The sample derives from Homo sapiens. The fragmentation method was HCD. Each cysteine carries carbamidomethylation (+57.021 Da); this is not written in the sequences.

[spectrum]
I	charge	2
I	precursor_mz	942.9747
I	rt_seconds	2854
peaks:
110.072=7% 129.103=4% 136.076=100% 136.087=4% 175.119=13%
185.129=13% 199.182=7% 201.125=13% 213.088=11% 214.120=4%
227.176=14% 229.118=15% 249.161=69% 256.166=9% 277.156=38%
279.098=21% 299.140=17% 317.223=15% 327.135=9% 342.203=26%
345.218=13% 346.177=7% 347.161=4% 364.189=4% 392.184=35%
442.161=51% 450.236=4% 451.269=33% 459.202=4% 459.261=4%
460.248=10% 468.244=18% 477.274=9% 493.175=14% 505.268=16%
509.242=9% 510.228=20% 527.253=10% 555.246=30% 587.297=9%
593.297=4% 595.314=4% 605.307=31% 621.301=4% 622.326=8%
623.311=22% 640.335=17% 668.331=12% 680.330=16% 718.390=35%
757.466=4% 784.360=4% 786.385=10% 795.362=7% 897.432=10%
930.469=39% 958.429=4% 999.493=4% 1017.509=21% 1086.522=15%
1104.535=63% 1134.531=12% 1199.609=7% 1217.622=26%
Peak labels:
m/z 468.244: y4
m/z 605.307: y5
m/z 718.390: y6
m/z 930.469: y8
m/z 1017.509: y9
m/z 1104.535: y10
m/z 1217.622: y11
m/z 277.156: b2
m/z 555.246: b4
m/z 668.331: b5
m/z 129.103: y1-H2O
m/z 450.236: y4-H2O
m/z 587.297: y5-H2O
m/z 999.493: y9-H2O
m/z 1086.522: y10-H2O
m/z 1199.609: y11-H2O
m/z 249.161: a2
m/z 527.253: a4
m/z 640.335: a5
m/z 199.182: internal LI-CO
m/z 201.125: internal IS
m/z 213.088: internal PD
m/z 227.176: internal LI
m/z 229.118: internal DL
m/z 279.098: internal YD
m/z 299.140: internal YY-CO
m/z 327.135: internal YY
m/z 342.203: internal DLI
m/z 392.184: internal YDL
m/z 442.161: internal YYD
m/z 459.202: internal HGTY
m/z 505.268: internal YDLI
m/z 621.301: internal PDIHGT
m/z 110.072: imm(H)
m/z 136.076: imm(Y)
Peptide call: LYYDLISSPDIHGTYK
Est. probability: 95%
PTMs: none
Elemental formula: C88H129N19O27
Intensity explained: 74%